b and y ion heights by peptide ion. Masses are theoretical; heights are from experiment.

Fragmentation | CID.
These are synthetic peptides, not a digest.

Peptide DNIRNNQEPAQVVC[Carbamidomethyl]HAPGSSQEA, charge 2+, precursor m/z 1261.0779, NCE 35
(499.262,20) <b4>
(578.242,20) <y6>
(613.305,10) <b5>
(621.283,10) <y12²⁺>
(675.294,939) <y7>
(685.312,10) <y13²⁺>
(727.348,50) <b6>
(746.332,260) <y8>
(855.407,100) <b7>
(883.390,140) <y9>
(888.416,40) <b15²⁺>
(923.934,130) <b16²⁺>
(972.461,20) <b17²⁺>
(984.449,519) <b8>
(1000.971,90) <b18²⁺>
(1043.421,280) <y10>
(1044.487,120) <b19²⁺>
(1081.502,40) <b9>
(1088.003,40) <b20²⁺>
(1090.001,110) <y20²⁺>
(1142.490,200) <y11>
(1146.543,70) <y21²⁺>
(1152.539,270) <b10>
(1203.564,709) <y22²⁺>
(1216.554,350) <b22²⁺>
(1241.558,100) <y12>
(1280.598,140) <b11>
(1369.616,30) <y13>
(1379.666,230) <b12>
(1440.654,20) <y14>
(1478.735,360) <b13>
(1537.706,450) <y15>
(1638.765,110) <b14>
(1666.749,40) <y16>
(1775.824,330) <b15>
(1846.861,999) <b16>
(1908.850,30) <y18>

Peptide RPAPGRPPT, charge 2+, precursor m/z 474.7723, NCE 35
(217.118,311) <y2>
(254.161,133) <b2>
(312.677,222) <y6²⁺>
(314.171,999) <y3>
(318.190,377) <b6²⁺>
(325.198,111) <b3>
(366.717,22) <b7²⁺>
(396.722,111) <y8²⁺>
(415.243,266) <b8²⁺>
(479.272,111) <b5>
(527.294,67) <y5>
(624.346,377) <y6>
(635.374,333) <b6>
(695.383,155) <y7>
(792.436,999) <y8>

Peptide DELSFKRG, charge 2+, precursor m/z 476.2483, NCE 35
(232.140,70) <y2>
(245.077,420) <b2>
(254.156,20) <y4²⁺>
(297.672,110) <y5²⁺>
(354.214,649) <y6²⁺>
(358.161,80) <b3>
(360.235,140) <y3>
(418.735,669) <y7²⁺>
(438.732,90) <b7²⁺>
(445.193,100) <b4>
(507.304,330) <y4>
(592.261,10) <b5>
(594.336,999) <y5>
(707.420,350) <y6>

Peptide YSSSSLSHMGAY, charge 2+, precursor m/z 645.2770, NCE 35
(182.081,50) <y1>
(251.103,250) <b2>
(253.118,100) <y2>
(310.140,130) <y3>
(333.139,20) <y6²⁺>
(338.135,40) <b3>
(389.681,10) <y7²⁺>
(425.167,60) <b4>
(433.197,60) <y8²⁺>
(441.180,210) <y4>
(476.713,100) <y9²⁺>
(512.199,70) <b5>
(519.221,120) <b10²⁺>
(520.229,150) <y10²⁺>
(554.740,999) <b11²⁺>
(563.745,240) <y11²⁺>
(578.239,210) <y5>
(625.283,100) <b6>
(665.271,480) <y6>
(712.315,30) <b7>
(778.355,250) <y7>
(849.374,190) <b8>
(865.387,529) <y8>
(952.419,240) <y9>
(980.414,220) <b9>
(1037.436,140) <b10>
(1039.451,569) <y10>
(1108.473,549) <b11>
(1126.483,100) <y11>

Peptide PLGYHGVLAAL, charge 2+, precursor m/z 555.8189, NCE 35
(203.139,90) <y2>
(211.144,20) <b2>
(274.176,30) <y3>
(362.692,40) <b7²⁺>
(387.260,50) <y4>
(419.235,120) <b8²⁺>
(431.229,10) <b4>
(454.753,539) <b9²⁺>
(490.272,999) <b10²⁺>
(543.350,30) <y6>
(568.288,70) <b5>
(680.409,20) <y7>
(724.378,160) <b7>
(837.462,190) <b8>
(900.494,100) <y9>
(908.499,330) <b9>
(979.536,170) <b10>

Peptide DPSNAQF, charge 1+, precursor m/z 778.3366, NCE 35
(294.145,20) <y2>
(414.162,90) <b4>
(479.225,20) <y4>
(485.199,579) <b5>
(566.257,10) <y5>
(613.258,999) <b6>
(663.310,40) <y6>

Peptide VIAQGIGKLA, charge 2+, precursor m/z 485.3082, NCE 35
(203.139,220) <y2>
(213.160,440) <b2>
(284.197,150) <b3>
(331.234,80) <y3>
(343.713,20) <y7²⁺>
(379.232,190) <y8²⁺>
(384.242,240) <b8²⁺>
(388.255,360) <y4>
(412.255,160) <b4>
(435.774,40) <y9²⁺>
(440.784,999) <b9²⁺>
(469.277,90) <b5>
(501.340,80) <y5>
(558.361,300) <y6>
(582.361,270) <b6>
(639.382,80) <b7>
(686.420,100) <y7>
(757.457,589) <y8>
(767.477,509) <b8>
(870.541,20) <y9>
(880.561,70) <b9>